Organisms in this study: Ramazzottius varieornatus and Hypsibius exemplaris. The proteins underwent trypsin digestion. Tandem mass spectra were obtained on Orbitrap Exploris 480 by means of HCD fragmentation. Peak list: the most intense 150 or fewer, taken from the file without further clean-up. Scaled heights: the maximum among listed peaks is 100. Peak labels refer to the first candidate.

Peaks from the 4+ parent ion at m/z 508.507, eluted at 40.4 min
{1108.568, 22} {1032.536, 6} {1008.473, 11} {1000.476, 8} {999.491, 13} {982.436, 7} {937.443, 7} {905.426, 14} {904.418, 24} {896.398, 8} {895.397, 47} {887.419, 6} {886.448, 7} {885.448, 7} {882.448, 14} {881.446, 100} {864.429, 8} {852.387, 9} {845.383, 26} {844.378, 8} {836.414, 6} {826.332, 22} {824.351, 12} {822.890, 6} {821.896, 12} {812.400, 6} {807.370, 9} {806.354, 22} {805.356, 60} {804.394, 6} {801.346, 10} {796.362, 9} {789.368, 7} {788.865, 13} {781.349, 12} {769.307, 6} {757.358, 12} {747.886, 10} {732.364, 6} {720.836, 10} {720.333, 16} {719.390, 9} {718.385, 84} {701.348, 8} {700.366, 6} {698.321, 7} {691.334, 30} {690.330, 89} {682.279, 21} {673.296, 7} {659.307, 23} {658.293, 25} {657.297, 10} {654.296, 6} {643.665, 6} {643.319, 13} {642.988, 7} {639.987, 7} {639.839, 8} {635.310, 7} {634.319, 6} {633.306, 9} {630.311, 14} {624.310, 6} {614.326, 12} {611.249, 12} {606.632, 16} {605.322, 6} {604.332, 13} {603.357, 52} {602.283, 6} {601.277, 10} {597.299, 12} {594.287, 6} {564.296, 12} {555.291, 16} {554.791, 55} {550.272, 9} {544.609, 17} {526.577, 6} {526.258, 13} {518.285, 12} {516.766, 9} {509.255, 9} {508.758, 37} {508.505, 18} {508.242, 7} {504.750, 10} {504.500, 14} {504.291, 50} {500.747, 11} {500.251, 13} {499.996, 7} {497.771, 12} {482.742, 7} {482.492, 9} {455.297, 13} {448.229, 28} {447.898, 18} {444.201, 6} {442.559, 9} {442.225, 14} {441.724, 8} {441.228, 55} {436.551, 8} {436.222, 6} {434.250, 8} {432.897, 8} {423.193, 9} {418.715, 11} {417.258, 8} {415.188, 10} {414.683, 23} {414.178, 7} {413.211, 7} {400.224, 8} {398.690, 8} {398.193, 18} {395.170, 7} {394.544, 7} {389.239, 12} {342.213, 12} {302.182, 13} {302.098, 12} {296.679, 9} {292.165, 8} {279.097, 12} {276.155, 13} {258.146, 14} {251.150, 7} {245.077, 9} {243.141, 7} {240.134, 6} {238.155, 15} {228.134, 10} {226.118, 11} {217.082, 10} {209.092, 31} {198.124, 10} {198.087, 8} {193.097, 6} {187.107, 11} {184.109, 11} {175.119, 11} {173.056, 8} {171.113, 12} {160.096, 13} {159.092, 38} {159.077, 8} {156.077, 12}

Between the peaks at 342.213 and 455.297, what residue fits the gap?
The two peaks differ by 113.084; this matches leucine or isoleucine (L/I), residue mass 113.084.

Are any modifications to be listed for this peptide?
Yes, record deamidation on N11.

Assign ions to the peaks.
276.155 (y2 +EK), 389.239 (y3 +L), 518.285 (y4 +E), 633.306 (y5 +D), 690.330 (y6 +G), 805.356 (y7 +N(deam)), 904.418 (y8 +V), 1032.536 (y9 +K), 516.766 (y9++), 720.333 (y12++ +DEY), 788.865 (y13++ +H), 243.141 (b2 +NK), 342.213 (b3 +V), 455.297 (b4 +I), 296.679 (b5++ +H), 198.124 (b5+++), 836.414 (b7 +DE), 418.715 (b7++), 999.491 (b8 +Y), 500.251 (b8++), 564.296 (b9++ +K), 447.898 (b11+++ +VN(deam)), 757.358 (b13++ +GD), 821.896 (b14++ +E), 258.146 (y2-H2O), 673.296 (y6-NH3), 444.201 (y8-NH3++), 654.296 (y11-NH3++), 226.118 (b2-NH3), 605.322 (b10-NH3++), 508.505 (parent++++), 302.098 (internal-GDE), 448.229 (b11+++ 13C), 508.758 (parent++++ 13C), 691.334 (y6 13C), 720.836 (y12++ 13C), 789.368 (y13++ 13C), 806.354 (y7 13C), 905.426 (y8 13C)

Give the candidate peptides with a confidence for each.
NKVIHDEYKVN(deam)GDELEK
Chance of being right: 0.99